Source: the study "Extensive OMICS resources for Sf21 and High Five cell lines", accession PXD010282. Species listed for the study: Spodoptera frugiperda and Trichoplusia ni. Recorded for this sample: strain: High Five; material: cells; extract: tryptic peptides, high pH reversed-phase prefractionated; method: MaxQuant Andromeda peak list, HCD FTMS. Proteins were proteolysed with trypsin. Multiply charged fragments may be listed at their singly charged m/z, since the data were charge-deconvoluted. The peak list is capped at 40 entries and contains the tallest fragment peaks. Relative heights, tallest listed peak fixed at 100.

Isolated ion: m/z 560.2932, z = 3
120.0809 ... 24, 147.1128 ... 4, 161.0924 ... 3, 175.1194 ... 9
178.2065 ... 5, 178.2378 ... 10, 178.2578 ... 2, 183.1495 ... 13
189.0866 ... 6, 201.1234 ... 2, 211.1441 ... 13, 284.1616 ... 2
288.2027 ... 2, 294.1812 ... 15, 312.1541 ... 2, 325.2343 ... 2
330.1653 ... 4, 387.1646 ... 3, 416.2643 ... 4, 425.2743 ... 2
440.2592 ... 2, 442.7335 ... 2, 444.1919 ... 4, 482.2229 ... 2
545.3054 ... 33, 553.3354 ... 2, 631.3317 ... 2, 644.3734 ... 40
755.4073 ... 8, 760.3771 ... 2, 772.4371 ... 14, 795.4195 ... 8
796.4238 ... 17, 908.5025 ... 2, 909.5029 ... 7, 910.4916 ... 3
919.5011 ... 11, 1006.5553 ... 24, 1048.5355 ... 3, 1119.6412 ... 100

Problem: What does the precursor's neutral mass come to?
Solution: The calculation (m/z − 1.00728) × 3 returns 1677.858 Da.

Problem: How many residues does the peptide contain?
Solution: Its length is 14 residues.

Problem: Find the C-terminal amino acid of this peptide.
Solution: That is arginine (R).

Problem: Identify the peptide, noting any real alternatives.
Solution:
1. STISELEFQVEQLR 99%

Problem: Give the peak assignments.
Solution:
- 175.1194: y_1
- 288.2027: y_2
- 416.2643: y_3
- 545.3054: y_4
- 644.3734: y_5
- 772.4371: y_6
- 919.5011: y_7
- 1048.5355: y_8
- 796.4238: y_13++
- 189.0866: b_2
- 631.3317: b_6
- 760.3771: b_7
- 755.4073: y_6-NH3
- 284.1616: b_3-H2O
- 161.0924: a_2
- 201.1234: IS internal
- 312.1541: ISE-H2O internal
- 330.1653: ISE internal
- 120.0809: imm(F)

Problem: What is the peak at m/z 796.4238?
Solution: Identity of m/z 796.4238: y_13++ - the last 13 residues (TISELEFQVEQLR), charge 2+.

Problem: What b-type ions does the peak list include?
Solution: b2, b6 and b7.